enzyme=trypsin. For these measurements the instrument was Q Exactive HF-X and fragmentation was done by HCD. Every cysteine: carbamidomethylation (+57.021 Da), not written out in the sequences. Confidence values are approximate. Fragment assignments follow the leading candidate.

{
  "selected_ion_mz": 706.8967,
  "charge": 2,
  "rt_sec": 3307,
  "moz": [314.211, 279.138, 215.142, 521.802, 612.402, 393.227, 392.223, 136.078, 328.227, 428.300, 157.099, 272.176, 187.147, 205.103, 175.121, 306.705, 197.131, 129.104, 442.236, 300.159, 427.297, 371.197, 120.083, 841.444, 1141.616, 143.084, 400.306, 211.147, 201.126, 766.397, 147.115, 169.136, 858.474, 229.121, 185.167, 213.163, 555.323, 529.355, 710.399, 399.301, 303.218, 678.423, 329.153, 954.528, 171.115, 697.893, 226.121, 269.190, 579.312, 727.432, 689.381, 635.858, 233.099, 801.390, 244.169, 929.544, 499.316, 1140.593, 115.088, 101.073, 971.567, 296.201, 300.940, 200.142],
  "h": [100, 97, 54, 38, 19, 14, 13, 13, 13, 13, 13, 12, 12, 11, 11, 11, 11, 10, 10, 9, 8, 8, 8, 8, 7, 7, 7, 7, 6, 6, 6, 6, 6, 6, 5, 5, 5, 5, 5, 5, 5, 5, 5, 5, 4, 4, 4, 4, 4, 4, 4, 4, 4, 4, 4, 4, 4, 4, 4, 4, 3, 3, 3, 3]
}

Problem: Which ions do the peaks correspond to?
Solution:
- y1 +R, 175.121
- y2 +P, 272.176
- y4 +AR, 499.316
- y5 +I, 612.402
- y6 +D, 727.432
- y7 +M, 858.474
- y8 +L, 971.567
- y9^2+ +A, 521.802
- y10^2+ +D, 579.312
- y11^2+ +L, 635.858
- b2 +AA, 143.084
- b4 +LD, 371.197
- b5 +A, 442.236
- b6 +L, 555.323
- b8 +MD, 801.390
- b11 +IAR, 1141.616
- y6-17, 710.399
- y7-17, 841.444
- y8-17, 954.528
- y10-17, 1140.593
- a2, 115.088
- p-18^2+, 697.893
- internal ALD, 300.159

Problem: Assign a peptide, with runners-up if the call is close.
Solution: AALDALMDIARPR
Probability: 0.99